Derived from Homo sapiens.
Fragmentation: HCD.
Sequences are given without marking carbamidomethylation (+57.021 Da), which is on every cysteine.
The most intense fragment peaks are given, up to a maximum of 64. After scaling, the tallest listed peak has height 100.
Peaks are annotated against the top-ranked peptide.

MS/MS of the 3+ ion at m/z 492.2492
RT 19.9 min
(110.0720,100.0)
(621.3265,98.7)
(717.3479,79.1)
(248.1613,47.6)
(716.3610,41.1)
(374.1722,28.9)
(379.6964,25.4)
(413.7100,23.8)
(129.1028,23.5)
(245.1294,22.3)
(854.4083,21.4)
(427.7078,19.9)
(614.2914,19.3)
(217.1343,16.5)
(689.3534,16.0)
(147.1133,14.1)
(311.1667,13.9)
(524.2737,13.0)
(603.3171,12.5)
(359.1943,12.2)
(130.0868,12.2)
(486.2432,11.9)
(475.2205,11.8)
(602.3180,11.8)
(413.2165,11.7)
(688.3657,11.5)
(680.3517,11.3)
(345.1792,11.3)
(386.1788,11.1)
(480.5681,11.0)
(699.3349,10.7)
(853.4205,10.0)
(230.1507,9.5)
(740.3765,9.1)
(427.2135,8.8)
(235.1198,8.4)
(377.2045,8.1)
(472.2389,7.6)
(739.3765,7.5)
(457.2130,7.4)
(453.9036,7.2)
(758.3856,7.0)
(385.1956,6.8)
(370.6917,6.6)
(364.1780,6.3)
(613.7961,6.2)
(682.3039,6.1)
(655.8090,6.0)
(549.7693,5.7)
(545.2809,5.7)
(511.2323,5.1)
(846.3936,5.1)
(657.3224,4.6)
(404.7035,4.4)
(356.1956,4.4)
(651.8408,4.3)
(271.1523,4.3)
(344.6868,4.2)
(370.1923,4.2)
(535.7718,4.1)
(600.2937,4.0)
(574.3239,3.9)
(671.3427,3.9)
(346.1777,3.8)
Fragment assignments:
mz,ion
147.1133,y(1)+ +K
248.1613,y(2)+ +T
377.2045,y(3)+ +E
524.2737,y(4)+ +F
621.3265,y(5)+ +P
311.1667,y(5)++
758.3856,y(6)+ +H
379.6964,y(6)++
545.2809,y(9)++ +PPH
651.8408,y(11)++ +GR
680.3517,y(12)++ +G
453.9036,y(12)+++
386.1788,b(4)+
717.3479,b(7)+ +PPH
854.4083,b(8)+ +H
427.7078,b(8)++
549.7693,b(10)++ +PF
614.2914,b(11)++ +E
129.1028,y(1)-H2O+
130.0868,y(1)-NH3+
230.1507,y(2)-H2O+
359.1943,y(3)-H2O+
603.3171,y(5)-H2O+
740.3765,y(6)-H2O+
370.6917,y(6)-H2O++
671.3427,y(12)-H2O++
699.3349,b(7)-H2O+
655.8090,b(12)-H2O++
689.3534,a(7)+
486.2432,prec-H2O+++
217.1343,int(PF-CO)
235.1198,int(PH)
245.1294,int(PF)
271.1523,int(GGR)
374.1722,int(PFE)
475.2205,int(PFET)
511.2323,int(HPFE)
110.0720,imm H
Best hit: N[+0.9840]GGRPPHHPFETK, 0.85; something unlisted, 0.15
Chemical formula: C65H95N21O19
Bonds covered: 9 of 12
Organism: Homo sapiens
Neutral mass: 1473.726 Da